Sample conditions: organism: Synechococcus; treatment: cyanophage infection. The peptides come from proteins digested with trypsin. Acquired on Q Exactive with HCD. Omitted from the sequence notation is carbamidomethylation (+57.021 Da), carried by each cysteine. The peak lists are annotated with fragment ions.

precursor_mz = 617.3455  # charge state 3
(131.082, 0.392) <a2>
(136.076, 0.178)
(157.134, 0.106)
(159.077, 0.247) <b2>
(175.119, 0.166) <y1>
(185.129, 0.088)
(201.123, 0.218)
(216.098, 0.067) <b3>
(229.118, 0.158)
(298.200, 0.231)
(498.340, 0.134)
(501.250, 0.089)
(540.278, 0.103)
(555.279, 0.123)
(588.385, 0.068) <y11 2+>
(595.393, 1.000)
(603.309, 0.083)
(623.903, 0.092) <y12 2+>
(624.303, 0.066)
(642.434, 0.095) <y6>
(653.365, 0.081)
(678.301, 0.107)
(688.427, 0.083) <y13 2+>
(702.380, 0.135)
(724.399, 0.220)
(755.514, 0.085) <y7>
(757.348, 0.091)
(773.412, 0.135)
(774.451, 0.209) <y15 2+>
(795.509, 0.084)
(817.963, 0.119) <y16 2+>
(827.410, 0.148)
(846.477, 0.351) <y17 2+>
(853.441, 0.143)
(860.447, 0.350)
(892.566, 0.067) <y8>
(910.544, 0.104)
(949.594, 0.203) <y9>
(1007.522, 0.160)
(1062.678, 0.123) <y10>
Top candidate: SAGSGDEALLGHLLLVAAR (firm)
Mods: none; Monoisotopic mass: 1849.0058 Da; Precursor mass error: +4.8 ppm; Share of listed intensity explained: 35%; Precursor neutral mass: 1849.015 Da; Stretches of unproven order: S1-A2, G5-D6, L14-A18